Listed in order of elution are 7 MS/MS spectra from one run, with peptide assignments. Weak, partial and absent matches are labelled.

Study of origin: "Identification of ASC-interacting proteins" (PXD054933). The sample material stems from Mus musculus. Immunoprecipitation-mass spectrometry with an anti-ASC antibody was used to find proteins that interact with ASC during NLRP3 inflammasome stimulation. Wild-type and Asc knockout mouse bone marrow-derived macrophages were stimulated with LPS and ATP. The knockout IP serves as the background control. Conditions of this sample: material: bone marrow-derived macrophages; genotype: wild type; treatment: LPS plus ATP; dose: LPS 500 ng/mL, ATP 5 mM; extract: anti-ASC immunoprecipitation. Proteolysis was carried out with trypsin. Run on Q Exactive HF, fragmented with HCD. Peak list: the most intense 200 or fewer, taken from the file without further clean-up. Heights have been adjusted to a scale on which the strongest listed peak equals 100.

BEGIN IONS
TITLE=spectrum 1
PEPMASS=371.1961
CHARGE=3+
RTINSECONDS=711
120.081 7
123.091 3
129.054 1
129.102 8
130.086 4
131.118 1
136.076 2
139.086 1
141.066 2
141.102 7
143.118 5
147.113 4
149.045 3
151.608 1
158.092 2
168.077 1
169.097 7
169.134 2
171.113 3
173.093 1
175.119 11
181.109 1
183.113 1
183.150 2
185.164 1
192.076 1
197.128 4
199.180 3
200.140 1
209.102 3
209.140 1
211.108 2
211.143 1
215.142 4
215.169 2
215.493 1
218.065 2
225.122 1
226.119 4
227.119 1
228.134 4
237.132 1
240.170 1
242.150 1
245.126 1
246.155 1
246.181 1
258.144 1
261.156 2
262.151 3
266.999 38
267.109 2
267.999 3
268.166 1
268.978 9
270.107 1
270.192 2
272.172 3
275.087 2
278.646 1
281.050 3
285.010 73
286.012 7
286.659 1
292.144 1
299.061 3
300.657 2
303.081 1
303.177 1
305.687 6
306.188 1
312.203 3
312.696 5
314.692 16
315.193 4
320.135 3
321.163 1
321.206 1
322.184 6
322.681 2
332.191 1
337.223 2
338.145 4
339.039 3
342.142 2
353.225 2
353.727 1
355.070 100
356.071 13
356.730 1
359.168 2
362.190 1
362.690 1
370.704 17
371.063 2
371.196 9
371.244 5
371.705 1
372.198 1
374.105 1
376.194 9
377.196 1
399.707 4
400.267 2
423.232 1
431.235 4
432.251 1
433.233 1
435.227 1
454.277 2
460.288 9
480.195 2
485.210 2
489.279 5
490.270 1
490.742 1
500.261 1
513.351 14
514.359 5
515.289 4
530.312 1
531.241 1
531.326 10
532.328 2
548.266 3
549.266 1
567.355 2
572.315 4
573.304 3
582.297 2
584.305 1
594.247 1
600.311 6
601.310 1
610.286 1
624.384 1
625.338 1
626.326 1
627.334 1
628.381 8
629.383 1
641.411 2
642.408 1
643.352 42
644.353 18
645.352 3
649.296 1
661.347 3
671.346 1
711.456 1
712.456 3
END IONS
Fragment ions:
147.113,y1 +K
261.156,y2 +N
332.191,y3 +A
433.233,y4 +T
548.266,y5 +D
661.347,y6 +I
399.707,y7++ +H
435.227,y8++ +A
226.119,b4++
129.102,y1-H2O
130.086,y1-NH3
531.241,y5-NH3
643.352,y6-H2O
490.742,y9-H2O++
225.122,b2-H2O
215.142,a2
371.196,precursor+++
549.266,y5 isotope
644.353,y6-H2O isotope
645.352,y6-H2O 2nd isotope
Putative IDs: {"LEAHIDTANK": "leaning"}

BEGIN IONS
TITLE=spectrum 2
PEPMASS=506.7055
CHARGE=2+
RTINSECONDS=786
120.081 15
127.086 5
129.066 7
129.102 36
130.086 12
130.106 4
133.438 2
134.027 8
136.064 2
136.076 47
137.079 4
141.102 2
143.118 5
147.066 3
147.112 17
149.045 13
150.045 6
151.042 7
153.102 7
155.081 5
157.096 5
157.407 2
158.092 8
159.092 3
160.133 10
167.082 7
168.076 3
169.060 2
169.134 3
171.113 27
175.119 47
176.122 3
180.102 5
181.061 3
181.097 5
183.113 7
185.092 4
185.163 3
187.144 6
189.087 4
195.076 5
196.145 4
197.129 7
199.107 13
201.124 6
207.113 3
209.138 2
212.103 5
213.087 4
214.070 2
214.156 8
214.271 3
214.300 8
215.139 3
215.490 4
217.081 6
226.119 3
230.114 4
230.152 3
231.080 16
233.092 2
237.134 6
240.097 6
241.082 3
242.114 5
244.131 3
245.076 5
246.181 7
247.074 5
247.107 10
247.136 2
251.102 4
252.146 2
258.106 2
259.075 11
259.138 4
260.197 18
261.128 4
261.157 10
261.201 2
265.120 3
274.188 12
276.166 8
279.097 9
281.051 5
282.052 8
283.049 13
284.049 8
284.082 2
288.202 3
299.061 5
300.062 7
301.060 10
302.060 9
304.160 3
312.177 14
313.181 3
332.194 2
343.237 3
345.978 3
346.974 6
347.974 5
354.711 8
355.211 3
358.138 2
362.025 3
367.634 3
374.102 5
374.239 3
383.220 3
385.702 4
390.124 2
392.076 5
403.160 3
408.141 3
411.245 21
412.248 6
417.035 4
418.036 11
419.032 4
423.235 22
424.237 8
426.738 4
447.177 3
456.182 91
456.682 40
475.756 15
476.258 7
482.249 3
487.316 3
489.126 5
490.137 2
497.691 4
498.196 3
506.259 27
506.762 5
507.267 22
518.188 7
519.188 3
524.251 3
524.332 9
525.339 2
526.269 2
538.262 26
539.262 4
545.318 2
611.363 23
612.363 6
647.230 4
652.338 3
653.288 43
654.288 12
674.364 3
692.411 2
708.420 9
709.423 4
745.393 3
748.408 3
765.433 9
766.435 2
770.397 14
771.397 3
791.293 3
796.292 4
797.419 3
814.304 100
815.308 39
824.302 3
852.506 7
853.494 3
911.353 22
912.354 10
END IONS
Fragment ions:
175.119,y1 +R
276.166,y2 +T
423.235,y3 +F
538.262,y4 +D
653.288,y5 +D
814.304,y6 +C[+58.0055]
911.353,y7 +P
456.182,y7++
199.107,b2 +TP
158.092,y1-NH3
259.138,y2-NH3
796.292,y6-H2O
447.177,y7-H2O++
181.097,b2-H2O
171.113,a2
374.102,int PC[+58.0055]D
392.076,int C[+58.0055]DD
489.126,int PC[+58.0055]DD
120.081,Imm-F
176.122,y1 isotope
424.237,y3 isotope
456.682,y7++ isotope
539.262,y4 isotope
654.288,y5 isotope
815.308,y6 isotope
912.354,y7 isotope
Putative IDs: {"TPC[+58.0055]DDFTR": "fairly confident"}

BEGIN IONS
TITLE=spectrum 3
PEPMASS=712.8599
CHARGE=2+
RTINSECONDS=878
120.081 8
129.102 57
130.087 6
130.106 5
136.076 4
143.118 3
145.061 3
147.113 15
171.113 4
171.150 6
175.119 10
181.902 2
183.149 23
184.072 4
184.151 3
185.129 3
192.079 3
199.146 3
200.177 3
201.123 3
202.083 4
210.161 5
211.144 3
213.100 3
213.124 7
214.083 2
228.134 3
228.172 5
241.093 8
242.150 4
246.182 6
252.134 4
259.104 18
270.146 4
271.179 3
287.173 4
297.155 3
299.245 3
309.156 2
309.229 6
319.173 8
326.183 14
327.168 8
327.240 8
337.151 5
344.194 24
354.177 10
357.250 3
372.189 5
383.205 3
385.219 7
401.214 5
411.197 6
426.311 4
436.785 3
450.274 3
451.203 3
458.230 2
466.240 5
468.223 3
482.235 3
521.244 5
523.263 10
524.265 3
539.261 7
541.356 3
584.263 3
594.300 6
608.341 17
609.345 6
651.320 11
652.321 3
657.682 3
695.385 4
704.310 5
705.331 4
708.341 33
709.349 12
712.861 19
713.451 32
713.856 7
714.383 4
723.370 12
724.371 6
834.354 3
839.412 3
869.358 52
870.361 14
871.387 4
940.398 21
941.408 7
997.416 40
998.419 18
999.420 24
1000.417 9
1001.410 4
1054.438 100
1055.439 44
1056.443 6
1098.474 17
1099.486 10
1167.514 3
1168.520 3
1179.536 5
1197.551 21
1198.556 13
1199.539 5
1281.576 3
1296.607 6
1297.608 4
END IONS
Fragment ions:
147.113,y1 +K
246.182,y2 +V
450.274,y4 +GF
608.341,y6 +GT
723.370,y7 +N[+0.9840]
999.420,y9 +C[+58.0055]D
1098.474,y10 +V
1197.551,y11 +V
1296.607,y12 +V
228.172,b2 +KV
327.240,b3 +V
426.311,b4 +V
1179.536,b11
129.102,y1-H2O
130.087,y1-NH3
411.197,y8-NH3++
210.161,b2-H2O
211.144,b2-NH3
309.229,b3-H2O
200.177,a2
299.245,a3
712.861,precursor++
120.081,Imm-F
130.106,y1-H2O isotope
609.345,y6 isotope
724.371,y7 isotope
1000.417,y9 isotope
1099.486,y10 isotope
1198.556,y11 isotope
1297.608,y12 isotope
Putative IDs: {"KVVVC[+58.0055]DN[+0.9840]GTGFVK": "fairly confident"}

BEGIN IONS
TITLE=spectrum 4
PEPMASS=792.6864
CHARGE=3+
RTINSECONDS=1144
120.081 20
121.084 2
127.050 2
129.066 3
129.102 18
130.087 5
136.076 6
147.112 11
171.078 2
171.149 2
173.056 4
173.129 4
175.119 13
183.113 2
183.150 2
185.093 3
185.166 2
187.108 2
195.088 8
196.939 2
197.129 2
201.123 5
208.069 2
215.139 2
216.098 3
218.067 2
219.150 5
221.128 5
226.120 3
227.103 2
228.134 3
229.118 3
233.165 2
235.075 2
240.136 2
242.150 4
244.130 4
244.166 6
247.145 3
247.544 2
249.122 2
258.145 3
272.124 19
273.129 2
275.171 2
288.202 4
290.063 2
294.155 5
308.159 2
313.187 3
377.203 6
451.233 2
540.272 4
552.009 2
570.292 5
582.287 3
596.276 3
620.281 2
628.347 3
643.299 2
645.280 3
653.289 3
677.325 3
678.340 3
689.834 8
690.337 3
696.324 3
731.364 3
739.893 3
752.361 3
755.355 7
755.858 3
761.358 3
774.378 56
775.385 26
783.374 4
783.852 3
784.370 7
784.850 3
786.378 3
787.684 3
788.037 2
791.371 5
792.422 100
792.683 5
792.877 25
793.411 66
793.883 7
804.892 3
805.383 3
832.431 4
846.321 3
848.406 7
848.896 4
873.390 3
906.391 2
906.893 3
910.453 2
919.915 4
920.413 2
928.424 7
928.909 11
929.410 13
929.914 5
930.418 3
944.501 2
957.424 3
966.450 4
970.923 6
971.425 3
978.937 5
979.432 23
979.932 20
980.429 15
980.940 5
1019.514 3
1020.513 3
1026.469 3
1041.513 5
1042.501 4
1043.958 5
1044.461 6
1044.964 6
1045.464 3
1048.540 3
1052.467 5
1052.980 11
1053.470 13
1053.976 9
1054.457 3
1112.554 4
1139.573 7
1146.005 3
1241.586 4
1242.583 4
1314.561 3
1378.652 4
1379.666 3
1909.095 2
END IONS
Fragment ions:
147.112,y1 +K
377.203,y3 +TQ[+0.9840]
540.272,y4 +Y
677.325,y5 +H
928.424,y7 +HN
1041.513,y8 +L
1112.554,y9 +A
1241.586,y10 +E
1378.652,y11 +H
689.834,y11++
755.355,y12++ +M
804.892,y13++ +V
848.406,y14++ +S
928.909,y15++ +C[+58.0055]
979.432,y16++ +T
1052.980,y17++ +F
173.056,b2 +GD
272.124,b3 +V
129.102,y1-H2O
130.087,y1-NH3
258.145,y2-H2O
919.915,y15-H2O++
970.923,y16-NH3++
1043.958,y17-H2O++
244.130,a3
792.683,precursor+++
451.233,int HEAL
120.081,Imm-F
136.076,Imm-Y
121.084,Imm-F isotope
273.129,b3 isotope
690.337,y11++ isotope
755.858,y12++ isotope
920.413,y15-H2O++ isotope
929.410,y15++ isotope
929.914,y15++ 2nd isotope
930.418,y15++ 3rd isotope
971.425,y16-NH3++ isotope
979.932,y16++ isotope
980.429,y16++ 2nd isotope
1044.461,y17-H2O++ isotope
1044.964,y17-H2O++ 2nd isotope
1045.464,y17-H2O++ 3rd isotope
1242.583,y10 isotope
1379.666,y11 isotope
Putative IDs: {"GDVFTC[+58.0055]SVMHEALHNHYTQ[+0.9840]K": "fairly confident"}

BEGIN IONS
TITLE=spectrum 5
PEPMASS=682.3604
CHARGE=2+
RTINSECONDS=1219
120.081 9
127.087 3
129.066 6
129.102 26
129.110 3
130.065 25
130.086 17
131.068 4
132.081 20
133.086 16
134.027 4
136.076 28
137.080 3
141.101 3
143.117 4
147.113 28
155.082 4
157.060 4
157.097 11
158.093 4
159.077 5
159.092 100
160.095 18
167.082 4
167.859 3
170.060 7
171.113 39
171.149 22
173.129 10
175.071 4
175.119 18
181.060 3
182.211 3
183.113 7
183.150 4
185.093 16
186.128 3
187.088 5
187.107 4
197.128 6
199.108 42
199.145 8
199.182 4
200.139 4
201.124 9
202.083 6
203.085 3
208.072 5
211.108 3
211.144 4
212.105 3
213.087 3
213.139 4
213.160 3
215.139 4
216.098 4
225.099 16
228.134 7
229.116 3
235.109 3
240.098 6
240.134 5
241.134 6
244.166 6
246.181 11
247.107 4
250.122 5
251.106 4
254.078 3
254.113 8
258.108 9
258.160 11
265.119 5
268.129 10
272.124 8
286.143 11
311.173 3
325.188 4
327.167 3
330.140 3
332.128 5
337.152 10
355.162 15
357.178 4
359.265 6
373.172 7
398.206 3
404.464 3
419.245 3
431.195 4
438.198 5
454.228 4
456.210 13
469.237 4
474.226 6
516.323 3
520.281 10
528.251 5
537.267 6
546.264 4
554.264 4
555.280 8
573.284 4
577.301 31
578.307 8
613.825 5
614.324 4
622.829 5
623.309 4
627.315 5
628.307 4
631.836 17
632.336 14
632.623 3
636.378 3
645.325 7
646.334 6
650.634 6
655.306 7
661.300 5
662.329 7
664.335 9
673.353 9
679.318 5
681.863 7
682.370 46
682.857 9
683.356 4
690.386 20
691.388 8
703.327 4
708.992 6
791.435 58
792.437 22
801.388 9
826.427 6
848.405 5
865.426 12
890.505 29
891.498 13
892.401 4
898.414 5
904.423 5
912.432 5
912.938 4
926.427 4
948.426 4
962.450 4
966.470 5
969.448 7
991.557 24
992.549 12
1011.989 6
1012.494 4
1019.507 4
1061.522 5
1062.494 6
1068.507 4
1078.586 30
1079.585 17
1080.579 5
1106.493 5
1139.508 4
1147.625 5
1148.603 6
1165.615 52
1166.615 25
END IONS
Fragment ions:
147.113,y1 +K
246.181,y2 +V
359.265,y3 +L
520.281,y4 +C[+58.0055]
577.301,y5 +G
690.386,y6 +L
791.435,y7 +T
890.505,y8 +V
991.557,y9 +T
1078.586,y10 +S
1165.615,y11 +S
631.836,y12++ +P
199.108,b2 +TP
286.143,b3 +S
373.172,b4 +S
474.226,b5 +T
573.284,b6 +V
129.102,y1-H2O
130.086,y1-NH3
1148.603,y11-NH3
622.829,y12-H2O++
268.129,b3-H2O
355.162,b4-H2O
456.210,b5-H2O
555.280,b6-H2O
826.427,b9-H2O
171.113,a2
673.353,precursor-H2O++
157.060,int SS-H2O
157.097,int PS-CO
167.082,int PS-H2O
173.129,int TV-CO
175.071,int SS
183.113,int TV-H2O
185.093,int PS
197.128,int TL-H2O
201.124,int TV
213.160,int LV
215.139,int TL
254.113,int PSS-H2O
272.124,int PSS
332.128,int LGC[+58.0055]
431.195,int GC[+58.0055]LV
578.307,y5 isotope
632.336,y12++ isotope
691.388,y6 isotope
792.437,y7 isotope
1079.585,y10 isotope
1080.579,y10 2nd isotope
1166.615,y11 isotope
Putative IDs: {"TPSSTVTLGC[+58.0055]LVK": "fairly confident"}

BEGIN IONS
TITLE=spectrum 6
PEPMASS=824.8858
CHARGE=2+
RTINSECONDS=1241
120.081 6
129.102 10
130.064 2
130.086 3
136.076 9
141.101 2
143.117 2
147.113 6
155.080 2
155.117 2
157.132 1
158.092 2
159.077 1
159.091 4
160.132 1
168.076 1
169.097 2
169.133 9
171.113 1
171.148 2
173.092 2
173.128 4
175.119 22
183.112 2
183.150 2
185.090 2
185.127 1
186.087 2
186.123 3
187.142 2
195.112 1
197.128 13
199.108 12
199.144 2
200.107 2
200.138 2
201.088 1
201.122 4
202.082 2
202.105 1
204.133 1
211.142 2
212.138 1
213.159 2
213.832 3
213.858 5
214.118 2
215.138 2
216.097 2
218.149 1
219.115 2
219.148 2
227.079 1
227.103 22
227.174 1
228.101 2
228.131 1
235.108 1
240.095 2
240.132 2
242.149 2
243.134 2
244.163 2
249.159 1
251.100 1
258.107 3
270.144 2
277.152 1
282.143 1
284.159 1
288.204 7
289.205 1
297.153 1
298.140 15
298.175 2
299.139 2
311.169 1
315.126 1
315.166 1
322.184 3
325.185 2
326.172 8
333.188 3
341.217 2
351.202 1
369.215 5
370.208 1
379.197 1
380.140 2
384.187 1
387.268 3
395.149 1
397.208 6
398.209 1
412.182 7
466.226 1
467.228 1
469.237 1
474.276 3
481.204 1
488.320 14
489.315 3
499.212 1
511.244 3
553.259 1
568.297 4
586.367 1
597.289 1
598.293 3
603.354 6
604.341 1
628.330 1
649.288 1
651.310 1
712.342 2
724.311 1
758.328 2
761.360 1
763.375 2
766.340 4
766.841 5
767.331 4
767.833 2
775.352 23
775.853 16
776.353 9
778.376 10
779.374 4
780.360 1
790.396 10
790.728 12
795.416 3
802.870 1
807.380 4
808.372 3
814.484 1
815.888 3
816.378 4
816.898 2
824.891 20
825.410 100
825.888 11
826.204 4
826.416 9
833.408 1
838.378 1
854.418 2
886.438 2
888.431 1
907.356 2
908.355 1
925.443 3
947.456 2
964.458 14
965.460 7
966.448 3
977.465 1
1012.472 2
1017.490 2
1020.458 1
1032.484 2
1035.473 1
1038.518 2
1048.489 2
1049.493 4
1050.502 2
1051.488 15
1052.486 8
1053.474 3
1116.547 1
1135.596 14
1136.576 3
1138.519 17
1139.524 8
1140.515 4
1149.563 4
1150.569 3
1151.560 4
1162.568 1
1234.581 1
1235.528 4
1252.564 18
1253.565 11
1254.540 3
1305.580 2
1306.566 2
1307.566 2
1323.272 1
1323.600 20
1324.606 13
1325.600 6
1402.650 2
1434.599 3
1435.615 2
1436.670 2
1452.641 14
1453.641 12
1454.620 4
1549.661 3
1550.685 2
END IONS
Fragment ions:
175.119,y1 +R
288.204,y2 +I
387.268,y3 +V
778.376,y6 +M(+15.99)DT(+27.99)
964.458,y7 +W
1051.488,y8 +S
1138.519,y9 +S
1252.564,y10 +N
1323.600,y11 +A
1452.641,y12 +E
775.352,y13++ +P
197.128,b2 +VP
326.172,b3 +E
397.208,b4 +A
158.092,y1-NH3
1235.528,y10-NH3
1305.580,y11-H2O
1306.566,y11-NH3
766.340,y13-H2O++
766.841,y13-NH3++
379.197,b4-H2O
169.133,a2
298.175,a3
369.215,a4
815.888,precursor-H2O++
816.378,precursor-NH3++
824.891,precursor++
173.092,int EA-CO
186.087,int AN
199.108,int PE-CO
201.088,int EA
202.082,int NS
213.159,int VI
227.103,int PE
298.140,int PEA
412.182,int PEAN
499.212,int PEANS
159.091,Imm-W
289.205,y2 isotope
398.209,b4 isotope
775.853,y13++ isotope
776.353,y13++ 2nd isotope
779.374,y6 isotope
965.460,y7 isotope
1052.486,y8 isotope
1139.524,y9 isotope
1253.565,y10 isotope
1307.566,y11-NH3 isotope
1324.606,y11 isotope
1325.600,y11 2nd isotope
1453.641,y12 isotope
Putative IDs: {"VPEANSSWM(+15.99)DT(+27.99)VIR": "doubtful", "VPEANSS(+27.99)WM(+15.99)DTVIR": "doubtful"}
These differ only in where the modification sits.

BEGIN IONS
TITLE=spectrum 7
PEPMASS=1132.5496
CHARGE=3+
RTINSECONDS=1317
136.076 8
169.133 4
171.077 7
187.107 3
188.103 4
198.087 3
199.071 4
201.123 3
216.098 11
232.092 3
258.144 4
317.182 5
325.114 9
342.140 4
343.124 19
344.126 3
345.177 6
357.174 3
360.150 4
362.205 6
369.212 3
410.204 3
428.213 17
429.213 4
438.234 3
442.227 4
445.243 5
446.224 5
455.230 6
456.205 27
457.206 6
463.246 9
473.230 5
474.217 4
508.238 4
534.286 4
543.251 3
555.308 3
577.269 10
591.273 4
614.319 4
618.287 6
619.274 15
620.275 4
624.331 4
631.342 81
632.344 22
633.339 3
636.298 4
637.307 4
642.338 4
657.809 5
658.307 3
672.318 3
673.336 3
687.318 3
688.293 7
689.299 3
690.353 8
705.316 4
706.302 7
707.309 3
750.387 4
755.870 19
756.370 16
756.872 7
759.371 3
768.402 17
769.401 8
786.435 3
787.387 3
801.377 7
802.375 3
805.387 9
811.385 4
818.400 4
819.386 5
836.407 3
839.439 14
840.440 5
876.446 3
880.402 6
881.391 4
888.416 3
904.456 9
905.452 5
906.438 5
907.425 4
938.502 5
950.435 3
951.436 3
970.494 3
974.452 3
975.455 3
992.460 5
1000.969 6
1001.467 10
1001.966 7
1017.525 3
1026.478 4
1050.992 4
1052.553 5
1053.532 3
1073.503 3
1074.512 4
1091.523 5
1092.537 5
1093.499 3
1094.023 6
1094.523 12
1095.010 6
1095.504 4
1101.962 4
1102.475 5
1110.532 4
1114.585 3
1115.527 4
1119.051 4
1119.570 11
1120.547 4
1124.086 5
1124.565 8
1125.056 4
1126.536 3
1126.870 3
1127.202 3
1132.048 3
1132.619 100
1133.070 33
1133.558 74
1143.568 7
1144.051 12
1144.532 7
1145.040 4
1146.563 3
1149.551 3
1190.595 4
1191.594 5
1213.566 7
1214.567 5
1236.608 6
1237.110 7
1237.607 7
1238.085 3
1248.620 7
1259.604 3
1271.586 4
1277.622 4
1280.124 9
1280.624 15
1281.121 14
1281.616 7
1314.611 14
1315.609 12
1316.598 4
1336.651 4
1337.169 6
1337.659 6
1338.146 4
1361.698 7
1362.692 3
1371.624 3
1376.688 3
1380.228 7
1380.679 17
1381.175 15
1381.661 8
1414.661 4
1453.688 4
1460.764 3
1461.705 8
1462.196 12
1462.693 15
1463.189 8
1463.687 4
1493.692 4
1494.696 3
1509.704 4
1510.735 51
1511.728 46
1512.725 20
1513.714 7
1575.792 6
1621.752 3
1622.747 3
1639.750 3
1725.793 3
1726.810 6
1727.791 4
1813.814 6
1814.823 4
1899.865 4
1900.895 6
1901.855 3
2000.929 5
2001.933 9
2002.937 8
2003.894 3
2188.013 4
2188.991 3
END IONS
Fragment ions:
362.205,y3 +NTK
463.246,y4 +T
534.286,y5 +A
631.342,y6 +P
768.402,y7 +H
839.439,y8 +A
938.502,y9 +V
1052.553,y10 +N
1213.566,y11 +C[+58.0055]
1314.611,y12 +T
657.809,y12++
1510.735,y14 +PV
755.870,y14++
1639.750,y15 +Q[+0.9840]
1726.810,y16 +S
1813.814,y17 +S
907.425,y17++
1900.895,y18 +S
2001.933,y19 +T
1001.467,y19++
1050.992,y20++ +V
2188.013,y21 +S
1094.523,y21++
1144.051,y22++ +V
1337.169,y26++
1380.679,y27++ +S
216.098,b2 +QS
360.150,b4 +SG
473.230,b5 +L
636.298,b6 +Y
836.407,b8 +SL
345.177,y3-NH3
445.243,y4-H2O
446.224,y4-NH3
614.319,y6-NH3
750.387,y7-H2O
1493.692,y14-NH3
1621.752,y15-H2O
811.385,y15-H2O++
1453.688,y28-NH3++
198.087,b2-H2O
199.071,b2-NH3
342.140,b4-H2O
343.124,b4-NH3
455.230,b5-H2O
456.205,b5-NH3
618.287,b6-H2O
619.274,b6-NH3
705.316,b7-H2O
706.302,b7-NH3
818.400,b8-H2O
819.386,b8-NH3
906.438,b9-NH3
992.460,b10-H2O
1091.523,b11-H2O
1190.595,b12-H2O
1191.594,b12-NH3
1277.622,b13-H2O
1376.688,b14-H2O
188.103,a2
1126.536,precursor-H2O+++
187.107,int SV
201.123,int SL
232.092,int SSG
258.144,int SGL
136.076,Imm-Y
344.126,b4-NH3 isotope
457.206,b5-NH3 isotope
620.275,b6-NH3 isotope
632.344,y6 isotope
658.307,y12++ isotope
707.309,b7-NH3 isotope
756.370,y14++ isotope
756.872,y14++ 2nd isotope
769.401,y7 isotope
840.440,y8 isotope
1001.966,y19++ isotope
1126.870,precursor-H2O+++ isotope
1127.202,precursor-H2O+++ 2nd isotope
1214.567,y11 isotope
1315.609,y12 isotope
1337.659,y26++ isotope
1381.175,y27++ isotope
1494.696,y14-NH3 isotope
1511.728,y14 isotope
1512.725,y14 2nd isotope
1622.747,y15-H2O isotope
1814.823,y17 isotope
2002.937,y19 isotope
Putative IDs: {"QSSGLYSLSSVVSVTSSSQ[+0.9840]PVTC[+58.0055]NVAHPATNTK": "fairly confident"}